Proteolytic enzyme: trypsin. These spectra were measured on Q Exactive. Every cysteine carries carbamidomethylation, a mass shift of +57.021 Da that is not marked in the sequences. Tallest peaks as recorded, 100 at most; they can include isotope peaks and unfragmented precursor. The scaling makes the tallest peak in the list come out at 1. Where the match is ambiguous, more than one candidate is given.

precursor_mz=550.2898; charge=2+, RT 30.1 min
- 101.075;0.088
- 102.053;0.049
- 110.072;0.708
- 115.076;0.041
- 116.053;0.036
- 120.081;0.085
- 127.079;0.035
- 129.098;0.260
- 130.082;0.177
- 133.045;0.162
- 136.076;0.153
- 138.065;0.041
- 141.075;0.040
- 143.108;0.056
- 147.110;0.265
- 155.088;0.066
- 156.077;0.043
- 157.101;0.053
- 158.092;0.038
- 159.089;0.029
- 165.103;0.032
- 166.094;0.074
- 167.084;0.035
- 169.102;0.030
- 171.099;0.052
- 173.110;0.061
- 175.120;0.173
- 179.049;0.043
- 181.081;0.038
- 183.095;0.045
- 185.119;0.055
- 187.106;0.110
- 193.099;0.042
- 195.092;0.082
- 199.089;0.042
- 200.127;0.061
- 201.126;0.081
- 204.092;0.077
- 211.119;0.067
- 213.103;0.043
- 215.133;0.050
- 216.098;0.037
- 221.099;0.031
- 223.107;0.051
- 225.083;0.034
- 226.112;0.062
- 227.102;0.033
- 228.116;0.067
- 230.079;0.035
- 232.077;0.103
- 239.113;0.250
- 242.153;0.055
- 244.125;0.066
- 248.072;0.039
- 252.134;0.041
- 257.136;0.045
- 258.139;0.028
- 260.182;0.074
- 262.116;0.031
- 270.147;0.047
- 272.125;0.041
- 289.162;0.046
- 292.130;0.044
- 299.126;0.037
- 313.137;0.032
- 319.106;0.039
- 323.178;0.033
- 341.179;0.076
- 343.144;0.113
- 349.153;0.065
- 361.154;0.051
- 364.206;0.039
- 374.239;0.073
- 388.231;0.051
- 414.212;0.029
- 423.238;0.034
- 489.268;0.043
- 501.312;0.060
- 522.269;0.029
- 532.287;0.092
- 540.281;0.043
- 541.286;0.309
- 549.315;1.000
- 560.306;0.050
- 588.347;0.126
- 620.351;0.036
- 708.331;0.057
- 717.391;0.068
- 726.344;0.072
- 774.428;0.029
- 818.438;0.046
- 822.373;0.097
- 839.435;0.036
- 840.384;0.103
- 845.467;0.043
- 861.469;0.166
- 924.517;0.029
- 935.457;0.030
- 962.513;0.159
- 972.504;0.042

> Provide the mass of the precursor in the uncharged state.
The value is 1098.565 Da, the product of (m/z − 1.00728) and 2.

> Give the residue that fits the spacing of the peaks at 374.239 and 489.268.
The spacing of 115.029 matches aspartate (D), whose residue mass is 115.027.

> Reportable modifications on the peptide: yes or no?
No, none.

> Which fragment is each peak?
H immonium	110.072
p-H2O++	541.286
y1	147.110
b2	239.113
y8	861.469
y9	962.513
b8	840.384
b8-H2O	822.373
y3	374.239
b7	726.344
a2	211.119
b7-H2O	708.331
y5	560.306
y4	489.268
b5	540.281
b9-H2O	935.457
b5-H2O	522.269
y7	774.428

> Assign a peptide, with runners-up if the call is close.
HTSTLADNIK
Certainty: very high, 99%
Not ruled out: nothing close